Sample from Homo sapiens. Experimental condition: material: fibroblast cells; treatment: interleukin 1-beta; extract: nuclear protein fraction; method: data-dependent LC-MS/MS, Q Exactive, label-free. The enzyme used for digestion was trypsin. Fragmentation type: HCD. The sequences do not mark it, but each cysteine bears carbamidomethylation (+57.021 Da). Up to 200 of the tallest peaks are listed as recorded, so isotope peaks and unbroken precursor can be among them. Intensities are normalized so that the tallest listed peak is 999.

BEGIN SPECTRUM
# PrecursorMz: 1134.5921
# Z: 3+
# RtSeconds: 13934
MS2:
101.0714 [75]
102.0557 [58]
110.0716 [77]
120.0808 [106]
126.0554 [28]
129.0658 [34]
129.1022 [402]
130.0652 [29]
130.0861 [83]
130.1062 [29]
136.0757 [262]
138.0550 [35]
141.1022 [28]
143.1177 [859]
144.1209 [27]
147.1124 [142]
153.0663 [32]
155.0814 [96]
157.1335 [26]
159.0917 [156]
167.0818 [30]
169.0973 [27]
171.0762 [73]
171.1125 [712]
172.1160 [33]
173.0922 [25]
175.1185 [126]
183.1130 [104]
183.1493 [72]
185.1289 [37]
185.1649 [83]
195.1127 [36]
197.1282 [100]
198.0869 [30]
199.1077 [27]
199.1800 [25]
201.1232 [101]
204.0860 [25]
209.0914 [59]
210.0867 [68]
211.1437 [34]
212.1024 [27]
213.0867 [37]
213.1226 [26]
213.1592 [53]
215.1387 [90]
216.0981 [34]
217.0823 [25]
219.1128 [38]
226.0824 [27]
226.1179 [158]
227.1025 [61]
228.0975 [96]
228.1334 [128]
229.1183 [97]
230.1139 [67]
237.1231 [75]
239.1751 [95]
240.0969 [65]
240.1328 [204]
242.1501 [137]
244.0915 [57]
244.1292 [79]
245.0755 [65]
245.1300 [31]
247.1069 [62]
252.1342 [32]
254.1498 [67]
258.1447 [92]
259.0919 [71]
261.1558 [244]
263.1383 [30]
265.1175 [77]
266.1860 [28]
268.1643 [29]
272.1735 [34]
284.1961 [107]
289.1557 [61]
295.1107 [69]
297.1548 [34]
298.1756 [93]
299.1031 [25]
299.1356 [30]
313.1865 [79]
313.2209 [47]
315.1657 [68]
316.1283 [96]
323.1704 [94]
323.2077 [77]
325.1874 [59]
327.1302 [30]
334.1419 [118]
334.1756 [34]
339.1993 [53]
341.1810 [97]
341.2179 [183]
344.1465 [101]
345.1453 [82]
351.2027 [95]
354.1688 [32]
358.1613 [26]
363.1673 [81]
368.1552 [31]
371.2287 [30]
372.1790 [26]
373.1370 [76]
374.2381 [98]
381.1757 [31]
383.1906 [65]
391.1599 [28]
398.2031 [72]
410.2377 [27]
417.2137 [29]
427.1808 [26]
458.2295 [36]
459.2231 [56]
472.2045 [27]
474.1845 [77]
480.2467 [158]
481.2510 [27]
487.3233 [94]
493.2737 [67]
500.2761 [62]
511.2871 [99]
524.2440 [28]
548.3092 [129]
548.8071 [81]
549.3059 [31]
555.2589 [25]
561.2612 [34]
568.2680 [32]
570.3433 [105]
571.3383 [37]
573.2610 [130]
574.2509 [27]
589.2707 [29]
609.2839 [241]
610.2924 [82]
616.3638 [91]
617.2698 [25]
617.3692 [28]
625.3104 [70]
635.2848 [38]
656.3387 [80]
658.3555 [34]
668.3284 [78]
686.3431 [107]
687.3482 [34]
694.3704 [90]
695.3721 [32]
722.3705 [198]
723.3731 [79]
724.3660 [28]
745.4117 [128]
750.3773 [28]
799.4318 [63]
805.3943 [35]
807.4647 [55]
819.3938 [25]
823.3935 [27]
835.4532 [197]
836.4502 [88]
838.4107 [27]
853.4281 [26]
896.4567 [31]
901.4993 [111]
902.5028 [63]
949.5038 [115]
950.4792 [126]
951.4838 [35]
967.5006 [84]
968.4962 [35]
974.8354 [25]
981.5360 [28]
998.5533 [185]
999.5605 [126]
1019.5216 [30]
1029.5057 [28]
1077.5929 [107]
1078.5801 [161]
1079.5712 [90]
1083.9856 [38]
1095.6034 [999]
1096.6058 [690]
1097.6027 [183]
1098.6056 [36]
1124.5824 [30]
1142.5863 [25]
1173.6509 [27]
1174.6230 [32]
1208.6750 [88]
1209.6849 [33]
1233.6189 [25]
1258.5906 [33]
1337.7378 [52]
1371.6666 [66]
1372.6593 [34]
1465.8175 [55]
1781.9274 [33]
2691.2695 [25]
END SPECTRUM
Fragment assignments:
y1 +K: 147.1124
y2 +N: 261.1558
y3 +L: 374.2381
y4 +L: 487.3233
y5 +E: 616.3638
y6 +E: 745.4117
y8 +GV: 901.4993
y9 +P: 998.5533
y10 +P: 1095.6034
y10++: 548.3092
y11 +L: 1208.6750
y12 +E: 1337.7378
y13 +K: 1465.8175
b2 +AV: 171.1125
b3 +I: 284.1961
b4 +G: 341.2179
b8: 823.3935
y1-H2O: 129.1022
y1-NH3: 130.0861
y2-NH3: 244.1292
y9-NH3: 981.5360
y10-H2O: 1077.5929
y10-NH3: 1078.5801
b3-H2O: 266.1860
b4-H2O: 323.2077
b5-H2O: 410.2377
b6-H2O: 511.2871
b8-H2O: 805.3943
b10-H2O: 1019.5216
a2: 143.1177
a4: 313.2209
int PG: 155.0814
int LP-CO: 183.1493
int VI-CO: 185.1649
int PP: 195.1127
int LT-H2O: 197.1282
int EV-CO: 201.1232
int LP: 211.1437
int TQ-H2O: 212.1024
int VI: 213.1592
int LT: 215.1387
int QD-CO: 216.0981
int DE-CO: 217.0823
int LN: 228.1334
int EV: 229.1183
int TQ: 230.1139
int TY-CO: 237.1231
int EK-H2O: 240.1328
int QD: 244.0915
int DE: 245.0755
int ML: 245.1300
int TY-H2O: 247.1069
int PPG: 252.1342
int PGV: 254.1498
int EK: 258.1447
int EE: 259.0919
int TY: 265.1175
int YM: 295.1107
int WE: 316.1283
int DEV: 344.1465
int PPGV: 351.2027
int VEE: 358.1613
int KEL: 371.2287
int EEL: 372.1790
int QDE: 373.1370
int PGVE: 383.1906
int QDEV: 472.2045
int TQDE: 474.1845
int PPGVE: 480.2467
int PPGVEE: 609.2839
imm Q: 101.0714
imm E: 102.0557
imm Y: 136.0757
imm W: 159.0917
y1-H2O isotope: 130.1062
a2 isotope: 144.1209
b2 isotope: 172.1160
int PPGVE isotope: 481.2510
y10++ isotope: 548.8071
y10++ 2nd isotope: 549.3059
int PPGVEE isotope: 610.2924
y5 isotope: 617.3692
y8 isotope: 902.5028
y9 isotope: 999.5605
y10 isotope: 1096.6058
y10 2nd isotope: 1097.6027
y10 3rd isotope: 1098.6056
y11 isotope: 1209.6849
ID: AVIGSTYMLTQDEVLWEKELPPGVEELLNK
Conf.: near certain, 99%
Modified residues: none | Matched intensity: 63% | Bonds covered: 16 of 29 | Protein match: Major vault protein (MVP, Q14764) | Protein positions: 400-429 | Protein's organism: Homo sapiens | Stretches of unproven order: A1-V2, S5-M8, L9-E17, G23-V24